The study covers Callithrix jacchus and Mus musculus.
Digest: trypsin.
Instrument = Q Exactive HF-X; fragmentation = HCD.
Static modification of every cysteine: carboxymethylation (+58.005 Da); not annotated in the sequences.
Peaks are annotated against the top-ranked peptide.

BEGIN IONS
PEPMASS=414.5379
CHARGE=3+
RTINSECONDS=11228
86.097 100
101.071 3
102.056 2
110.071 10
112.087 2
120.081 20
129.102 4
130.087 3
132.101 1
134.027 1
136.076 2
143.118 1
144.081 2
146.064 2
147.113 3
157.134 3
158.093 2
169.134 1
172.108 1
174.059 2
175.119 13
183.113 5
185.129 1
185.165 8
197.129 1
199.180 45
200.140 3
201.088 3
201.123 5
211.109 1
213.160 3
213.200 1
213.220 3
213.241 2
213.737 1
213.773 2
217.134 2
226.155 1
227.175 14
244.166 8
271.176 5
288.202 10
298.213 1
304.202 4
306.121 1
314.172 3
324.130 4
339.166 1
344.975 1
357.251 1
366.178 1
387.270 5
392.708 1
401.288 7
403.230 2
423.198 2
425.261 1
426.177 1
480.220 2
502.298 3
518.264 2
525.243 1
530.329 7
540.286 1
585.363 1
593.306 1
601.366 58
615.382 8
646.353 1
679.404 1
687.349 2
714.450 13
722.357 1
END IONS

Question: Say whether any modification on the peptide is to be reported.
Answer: No modification to report.

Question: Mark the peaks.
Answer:
  147.11 y1 +K
  244.17 y2 +P
  357.25 y3 +L
  518.26 y4 +C
  722.36 y6 +GF
  324.13 b3 +GEH
  423.20 b4 +V
  129.10 y1-H2O
  130.09 y1-NH3
  226.16 y2-H2O
  306.12 b3-H2O
  366.18 int. EHV
  86.10 immonium L/I
  102.06 immonium E
  110.07 immonium H
  120.08 immonium F

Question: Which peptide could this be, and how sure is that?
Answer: {"GEHVPGFCLPK": "99%"}

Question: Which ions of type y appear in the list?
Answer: y1, y2, y3, y4 and y6.

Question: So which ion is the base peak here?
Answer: m/z 86.097: immonium L/I, the immonium ion of leucine or isoleucine.